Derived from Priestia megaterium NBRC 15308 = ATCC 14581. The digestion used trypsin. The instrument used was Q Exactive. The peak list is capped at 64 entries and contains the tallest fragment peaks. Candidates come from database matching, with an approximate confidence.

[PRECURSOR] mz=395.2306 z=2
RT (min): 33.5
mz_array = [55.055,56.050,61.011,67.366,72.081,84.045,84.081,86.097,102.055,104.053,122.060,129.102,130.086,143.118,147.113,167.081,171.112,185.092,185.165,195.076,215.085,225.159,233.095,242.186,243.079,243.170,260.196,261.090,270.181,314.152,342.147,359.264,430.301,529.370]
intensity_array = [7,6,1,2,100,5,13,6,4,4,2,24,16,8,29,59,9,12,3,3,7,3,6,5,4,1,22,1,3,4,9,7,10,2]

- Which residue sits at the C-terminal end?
  Lysine (K).

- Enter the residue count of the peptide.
  Residue count: 7.

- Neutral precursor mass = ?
  The calculation (m/z − 1.00728) × 2 returns 788.447 Da.

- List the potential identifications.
  EMVAVLK
How sure: confident
Alternative assignments: -

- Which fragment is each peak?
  [(72.081, "immonium V"), (84.045, "immonium E-H2O"), (84.081, "immonium K-NH3"), (86.097, "immonium L/I"), (102.055, "a1"), (104.053, "immonium M"), (129.102, "y1-H2O"), (130.086, "y1-NH3"), (143.118, "int(VA-CO)"), (147.113, "y1"), (171.112, "int(VA)"), (233.095, "a2"), (242.186, "y2-H2O"), (243.079, "b2-H2O"), (243.170, "y2-NH3"), (260.196, "y2"), (261.090, "b2"), (270.181, "int(VAV)"), (342.147, "b3-H2O"), (359.264, "y3"), (430.301, "y4"), (529.370, "y5")]

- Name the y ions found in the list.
  y1, y2, y3, y4 and y5.

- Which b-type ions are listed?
  b2.

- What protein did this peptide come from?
  Large ribosomal subunit protein uL4 (rplD, A0A0B6AFX0), residues 138 to 144.

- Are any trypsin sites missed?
  Missed cleavages: none.